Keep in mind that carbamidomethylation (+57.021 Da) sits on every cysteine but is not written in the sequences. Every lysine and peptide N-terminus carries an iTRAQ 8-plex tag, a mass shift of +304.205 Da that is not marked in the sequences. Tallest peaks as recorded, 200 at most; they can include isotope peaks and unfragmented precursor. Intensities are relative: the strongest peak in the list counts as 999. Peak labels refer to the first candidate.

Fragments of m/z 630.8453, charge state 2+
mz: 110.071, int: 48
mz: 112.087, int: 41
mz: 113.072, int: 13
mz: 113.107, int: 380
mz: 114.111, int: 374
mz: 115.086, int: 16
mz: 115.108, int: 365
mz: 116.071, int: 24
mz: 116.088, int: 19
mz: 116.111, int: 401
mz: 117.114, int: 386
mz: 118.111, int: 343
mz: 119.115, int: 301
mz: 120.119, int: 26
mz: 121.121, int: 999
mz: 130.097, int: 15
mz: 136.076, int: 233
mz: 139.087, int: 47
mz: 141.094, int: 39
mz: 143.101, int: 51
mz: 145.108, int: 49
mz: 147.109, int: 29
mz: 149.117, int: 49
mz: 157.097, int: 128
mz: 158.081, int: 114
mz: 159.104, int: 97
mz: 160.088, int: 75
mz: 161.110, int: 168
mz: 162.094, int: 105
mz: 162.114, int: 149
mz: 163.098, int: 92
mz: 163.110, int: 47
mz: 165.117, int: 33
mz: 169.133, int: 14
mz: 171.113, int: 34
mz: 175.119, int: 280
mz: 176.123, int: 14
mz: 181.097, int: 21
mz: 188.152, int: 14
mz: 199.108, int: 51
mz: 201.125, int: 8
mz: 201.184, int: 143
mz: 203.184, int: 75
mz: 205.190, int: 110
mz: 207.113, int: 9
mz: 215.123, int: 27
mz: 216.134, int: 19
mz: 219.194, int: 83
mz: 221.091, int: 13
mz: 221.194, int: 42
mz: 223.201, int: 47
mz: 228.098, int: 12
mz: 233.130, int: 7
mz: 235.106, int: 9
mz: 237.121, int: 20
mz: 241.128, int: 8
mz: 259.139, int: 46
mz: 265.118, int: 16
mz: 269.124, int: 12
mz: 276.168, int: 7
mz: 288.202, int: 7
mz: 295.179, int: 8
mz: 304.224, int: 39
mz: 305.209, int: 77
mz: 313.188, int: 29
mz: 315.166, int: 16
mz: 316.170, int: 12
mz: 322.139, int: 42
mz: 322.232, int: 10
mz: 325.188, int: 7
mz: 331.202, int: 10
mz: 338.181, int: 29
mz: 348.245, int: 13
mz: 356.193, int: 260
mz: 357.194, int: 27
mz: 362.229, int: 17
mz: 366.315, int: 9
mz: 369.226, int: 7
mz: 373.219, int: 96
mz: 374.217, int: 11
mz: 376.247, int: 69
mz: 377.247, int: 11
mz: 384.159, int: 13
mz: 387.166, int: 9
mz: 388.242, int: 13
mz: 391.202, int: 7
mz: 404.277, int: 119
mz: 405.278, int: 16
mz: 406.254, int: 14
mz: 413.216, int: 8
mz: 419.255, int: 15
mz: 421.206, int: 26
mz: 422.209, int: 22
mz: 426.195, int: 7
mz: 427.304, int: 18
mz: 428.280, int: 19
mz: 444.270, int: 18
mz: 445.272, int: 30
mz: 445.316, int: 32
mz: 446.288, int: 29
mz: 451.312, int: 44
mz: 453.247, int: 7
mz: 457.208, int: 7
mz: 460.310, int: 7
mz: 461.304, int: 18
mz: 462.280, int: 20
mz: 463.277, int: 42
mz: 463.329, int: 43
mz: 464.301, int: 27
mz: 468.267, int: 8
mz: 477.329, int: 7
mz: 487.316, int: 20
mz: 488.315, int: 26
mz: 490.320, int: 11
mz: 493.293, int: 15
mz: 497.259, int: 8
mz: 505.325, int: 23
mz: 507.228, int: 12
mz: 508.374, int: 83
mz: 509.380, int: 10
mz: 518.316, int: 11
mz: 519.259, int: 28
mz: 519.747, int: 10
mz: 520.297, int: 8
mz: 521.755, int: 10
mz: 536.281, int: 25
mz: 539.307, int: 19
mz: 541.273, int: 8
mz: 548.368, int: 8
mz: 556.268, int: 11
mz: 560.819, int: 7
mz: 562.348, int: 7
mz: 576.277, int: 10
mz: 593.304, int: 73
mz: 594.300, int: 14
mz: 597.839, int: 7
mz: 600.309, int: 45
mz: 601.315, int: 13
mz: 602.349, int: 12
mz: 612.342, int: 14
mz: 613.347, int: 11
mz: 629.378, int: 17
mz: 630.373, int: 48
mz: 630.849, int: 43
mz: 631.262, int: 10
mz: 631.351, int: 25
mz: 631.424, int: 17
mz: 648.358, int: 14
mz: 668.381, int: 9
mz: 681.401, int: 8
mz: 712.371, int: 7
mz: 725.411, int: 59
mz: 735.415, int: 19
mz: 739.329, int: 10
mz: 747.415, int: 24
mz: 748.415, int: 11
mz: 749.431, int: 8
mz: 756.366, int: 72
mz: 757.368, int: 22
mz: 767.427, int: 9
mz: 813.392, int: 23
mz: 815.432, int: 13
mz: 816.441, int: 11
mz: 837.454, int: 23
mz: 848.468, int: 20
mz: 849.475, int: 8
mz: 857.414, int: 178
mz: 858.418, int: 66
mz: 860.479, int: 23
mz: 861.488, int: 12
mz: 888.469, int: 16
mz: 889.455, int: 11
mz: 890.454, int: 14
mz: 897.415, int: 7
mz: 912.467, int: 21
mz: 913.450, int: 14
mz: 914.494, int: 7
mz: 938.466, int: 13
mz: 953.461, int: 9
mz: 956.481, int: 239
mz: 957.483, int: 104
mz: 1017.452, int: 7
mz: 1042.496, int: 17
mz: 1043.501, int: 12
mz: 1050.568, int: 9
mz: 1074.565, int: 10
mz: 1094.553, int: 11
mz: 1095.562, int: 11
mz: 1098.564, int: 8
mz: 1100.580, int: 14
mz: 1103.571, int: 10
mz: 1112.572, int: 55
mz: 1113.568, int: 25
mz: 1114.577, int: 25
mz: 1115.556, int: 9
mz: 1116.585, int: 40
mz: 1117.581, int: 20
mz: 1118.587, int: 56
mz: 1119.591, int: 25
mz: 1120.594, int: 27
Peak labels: 175.119 y1 +R, 276.168 y2 +T, 373.219 y3 +P, 536.281 y4 +Y, 593.304 y5 +G, 756.366 y6 +Y, 857.414 y7 +T, 404.277 b1 +V, 505.325 b2 +T, 725.411 b4 +YG, 888.469 b5 +Y, 259.139 y2-NH3, 356.193 y3-NH3, 519.259 y4-NH3, 576.277 y5-NH3, 487.316 b2-H2O, 477.329 a2, 860.479 a5, 630.849 precursor^2, 322.139 TYG internal, 112.087 immonium R-NH3, 136.076 immonium Y, 113.107 tag reporter, 114.111 tag reporter, 115.108 tag reporter, 116.111 tag reporter, 117.114 tag reporter, 118.111 tag reporter, 119.115 tag reporter, 120.119 tag reporter, 121.121 tag reporter, 176.123 y1 isotope, 357.194 y3-NH3 isotope, 405.278 b1 isotope, 631.351 precursor^2 isotope, 757.368 y6 isotope, 858.418 y7 isotope, 861.488 a5 isotope
Candidates:
1. VTYGYPTR (99%)
PTMs: only the fixed ones | Molecular formula: C51[13C]7H89N14[15N]O16 | Theoretical neutral mass: 1259.6817 Da | Error: -4.5 ppm | Matched intensity: 54% | Protein's organism: Phaeodactylum tricornutum | Cleavage: one end was not made by the enzyme | Stretches of unproven order: none

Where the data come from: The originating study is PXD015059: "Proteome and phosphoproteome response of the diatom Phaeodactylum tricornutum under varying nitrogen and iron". The sample material stems from Phaeodactylum tricornutum. Conditions of this sample: material: cells. Cleaved with trypsin. Instrument: LTQ Orbitrap Velos.